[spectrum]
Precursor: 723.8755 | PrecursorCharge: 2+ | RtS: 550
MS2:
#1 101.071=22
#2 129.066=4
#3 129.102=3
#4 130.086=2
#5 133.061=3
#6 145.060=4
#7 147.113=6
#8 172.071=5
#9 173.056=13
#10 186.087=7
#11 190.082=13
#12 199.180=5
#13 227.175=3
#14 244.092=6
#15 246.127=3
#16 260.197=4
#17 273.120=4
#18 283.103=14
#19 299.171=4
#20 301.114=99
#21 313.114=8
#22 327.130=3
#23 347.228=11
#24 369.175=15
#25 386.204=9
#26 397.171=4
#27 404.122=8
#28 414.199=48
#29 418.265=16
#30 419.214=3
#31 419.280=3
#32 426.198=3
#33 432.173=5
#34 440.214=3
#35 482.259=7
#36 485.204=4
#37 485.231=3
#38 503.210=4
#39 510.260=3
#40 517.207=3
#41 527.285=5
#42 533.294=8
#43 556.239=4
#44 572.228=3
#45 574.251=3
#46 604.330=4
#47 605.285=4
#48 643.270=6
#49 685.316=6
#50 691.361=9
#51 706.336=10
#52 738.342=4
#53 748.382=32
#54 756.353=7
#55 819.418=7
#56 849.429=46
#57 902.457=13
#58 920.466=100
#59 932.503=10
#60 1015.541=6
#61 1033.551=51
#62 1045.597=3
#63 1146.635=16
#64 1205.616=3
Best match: DGQLIATGSADASIK
Assignment confidence: very high, 99%
Chemical formula: C60H103N17O24
Calculated mass: 1445.7362 Da
Matched intensity: 77%
Bonds covered: 13 of 14
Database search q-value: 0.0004
Neutral mass: 1445.736 Da
Stretches of unproven order: D1-G2
Marked peaks: y10 (920.47) | b3 (301.11) | y11 (1033.55) | b4 (414.20) | y9 (849.43) | y8 (748.38) | immonium Q (101.07) | y4 (418.27) | y12 (1146.64) | b3-H2O (283.10) | y10-H2O (902.46) | b2 (173.06) | y3 (347.23) | a4 (386.20) | y7 (691.36) | y5 (533.29) | internal GQ (186.09) | y11-H2O (1015.54) | y1 (147.11) | b5 (527.29) | internal LI-CO (199.18) | y2 (260.20) | a3 (273.12) | y6 (604.33) | a2 (145.06) | internal GQL (299.17) | b4-NH3 (397.17) | internal LI (227.18) | b5-NH3 (510.26) | y1-H2O (129.10) | y1-NH3 (130.09)

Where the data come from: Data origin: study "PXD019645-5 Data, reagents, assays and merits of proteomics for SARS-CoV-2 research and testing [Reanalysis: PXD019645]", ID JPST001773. The digesting enzyme was trypsin. Tandem mass spectra were obtained on Orbitrap Fusion Lumos.